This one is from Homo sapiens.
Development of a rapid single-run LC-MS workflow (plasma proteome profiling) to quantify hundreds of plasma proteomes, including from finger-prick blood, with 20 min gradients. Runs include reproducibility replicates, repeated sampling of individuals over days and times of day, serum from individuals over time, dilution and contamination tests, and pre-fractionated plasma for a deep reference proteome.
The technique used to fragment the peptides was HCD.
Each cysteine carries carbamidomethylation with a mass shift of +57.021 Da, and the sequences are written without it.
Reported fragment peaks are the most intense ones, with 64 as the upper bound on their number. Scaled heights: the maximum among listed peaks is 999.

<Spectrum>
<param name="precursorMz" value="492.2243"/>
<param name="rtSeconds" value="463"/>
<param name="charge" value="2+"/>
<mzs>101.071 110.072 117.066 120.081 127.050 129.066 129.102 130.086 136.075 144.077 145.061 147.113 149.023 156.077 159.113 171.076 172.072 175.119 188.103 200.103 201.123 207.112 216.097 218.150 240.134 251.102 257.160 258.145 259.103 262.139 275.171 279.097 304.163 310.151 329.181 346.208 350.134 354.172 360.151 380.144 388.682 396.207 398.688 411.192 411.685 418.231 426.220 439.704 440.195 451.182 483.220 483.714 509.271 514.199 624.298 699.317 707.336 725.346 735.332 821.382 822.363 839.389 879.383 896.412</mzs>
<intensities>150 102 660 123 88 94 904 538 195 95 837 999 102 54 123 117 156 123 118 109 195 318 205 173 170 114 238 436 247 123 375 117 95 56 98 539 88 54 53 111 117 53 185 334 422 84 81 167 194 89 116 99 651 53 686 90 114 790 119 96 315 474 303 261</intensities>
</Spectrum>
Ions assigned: {"y1 +K": 147.113, "y2 +Q": 275.171, "y3 +A": 346.208, "y4 +Y": 509.271, "y5 +N[Deamidated]": 624.298, "y6 +T": 725.346, "y7 +N": 839.389, "y8 +G": 896.412, "b2 +SG": 145.061, "b3 +N": 259.103, "b4 +T": 360.151, "y1-H2O": 129.102, "y1-NH3": 130.086, "y2-H2O": 257.160, "y2-NH3": 258.145, "y3-NH3": 329.181, "y6-H2O": 707.336, "y6-H2O 2+": 354.172, "y7-H2O": 821.382, "y7-NH3": 822.363, "y7-H2O 2+": 411.192, "y7-NH3 2+": 411.685, "y8-NH3": 879.383, "y8-H2O 2+": 439.704, "y8-NH3 2+": 440.195, "b2-H2O": 127.050, "a2": 117.066, "precursor-H2O 2+": 483.220, "precursor-NH3 2+": 483.714, "internal GN-CO": 144.077, "internal GN": 172.072, "internal NT-CO": 188.103, "internal AQ": 200.103, "internal NT": 216.097, "internal N[Deamidated]Y-CO": 251.102, "internal N[Deamidated]Y": 279.097, "internal N[Deamidated]YA": 350.134, "internal TN[Deamidated]Y": 380.144, "internal TN[Deamidated]YA": 451.182, "Q immonium": 101.071, "Y immonium": 136.075}
Peptide candidates:
1) SGNTN[Deamidated]YAQK: 99%
Modified residues: deamidation on N5
Monoisotopic mass: 982.4356 Da
Intensity explained: 82%
Cleavages seen: 8 of 8
Species: Homo sapiens
Neutral mass: 982.434 Da
Residues whose order the peaks leave open: none